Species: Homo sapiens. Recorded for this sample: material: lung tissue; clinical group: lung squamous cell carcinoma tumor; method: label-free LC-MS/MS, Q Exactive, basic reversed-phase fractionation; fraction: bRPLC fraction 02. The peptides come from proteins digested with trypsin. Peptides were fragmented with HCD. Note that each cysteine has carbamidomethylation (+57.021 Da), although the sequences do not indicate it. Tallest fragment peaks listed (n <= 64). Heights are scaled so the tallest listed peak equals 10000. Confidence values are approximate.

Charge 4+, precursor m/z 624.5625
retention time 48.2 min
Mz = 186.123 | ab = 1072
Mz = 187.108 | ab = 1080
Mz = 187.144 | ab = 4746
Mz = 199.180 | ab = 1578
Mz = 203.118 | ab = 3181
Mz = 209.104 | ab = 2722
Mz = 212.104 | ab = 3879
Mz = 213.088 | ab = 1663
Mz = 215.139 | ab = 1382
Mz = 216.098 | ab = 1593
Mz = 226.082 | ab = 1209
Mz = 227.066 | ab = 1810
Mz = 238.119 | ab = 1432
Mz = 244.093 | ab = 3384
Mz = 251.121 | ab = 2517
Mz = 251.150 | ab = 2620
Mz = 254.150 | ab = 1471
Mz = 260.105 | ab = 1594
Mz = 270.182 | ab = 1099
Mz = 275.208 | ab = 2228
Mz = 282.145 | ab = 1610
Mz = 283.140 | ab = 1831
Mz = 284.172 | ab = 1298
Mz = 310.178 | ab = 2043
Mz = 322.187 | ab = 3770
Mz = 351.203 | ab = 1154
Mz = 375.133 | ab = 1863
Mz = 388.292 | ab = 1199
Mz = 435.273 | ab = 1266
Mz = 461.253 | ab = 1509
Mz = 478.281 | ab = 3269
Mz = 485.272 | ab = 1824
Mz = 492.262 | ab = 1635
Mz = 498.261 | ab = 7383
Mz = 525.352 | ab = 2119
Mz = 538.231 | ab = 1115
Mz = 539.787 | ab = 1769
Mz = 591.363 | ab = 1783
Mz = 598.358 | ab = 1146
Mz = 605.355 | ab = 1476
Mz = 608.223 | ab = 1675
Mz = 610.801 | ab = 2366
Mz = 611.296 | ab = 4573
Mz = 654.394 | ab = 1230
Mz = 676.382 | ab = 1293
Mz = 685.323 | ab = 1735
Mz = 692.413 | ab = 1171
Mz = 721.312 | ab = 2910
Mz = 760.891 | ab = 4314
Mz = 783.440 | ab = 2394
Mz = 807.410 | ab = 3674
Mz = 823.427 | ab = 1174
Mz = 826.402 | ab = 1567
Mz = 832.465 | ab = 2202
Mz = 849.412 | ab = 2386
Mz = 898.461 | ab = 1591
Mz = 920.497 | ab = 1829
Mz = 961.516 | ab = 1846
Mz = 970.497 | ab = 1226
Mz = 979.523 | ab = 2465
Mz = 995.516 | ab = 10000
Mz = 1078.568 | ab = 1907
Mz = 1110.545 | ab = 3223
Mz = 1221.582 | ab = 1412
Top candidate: (carb)-ILAHLTGTEFMQDPDEEHLKK
Certainty: high, 99%
Formula: C109H171N29O36S
Precursor mass error: +1.9 ppm
Matched intensity: 45%
Cleavages seen: 14 of 20
From protein: PDZ and LIM domain protein 7 (PDLIM7, Q9NR12)
Taxon: Homo sapiens
Neutral mass: 2494.221 Da
Order not fixed by the main ion series: I1-L2, A3-H4, G7-E9, M11-Q12
Fragment assignments:
270.18: b2
275.21: y2
322.19: internal-LAH
375.13: internal-MQD
388.29: y3
435.27: internal-LAHL
478.28: b4
498.26: y8++
525.35: y4
591.36: b5
610.80: y10-H2O++
611.30: y10-NH3++
654.39: y5
685.32: y11++
692.41: b6
721.31: internal-PDEEHL
783.44: y6
832.47: b8-H2O
898.46: y7
961.52: b9-H2O
979.52: b9
995.52: y8
1110.55: y9
1221.58: y10-NH3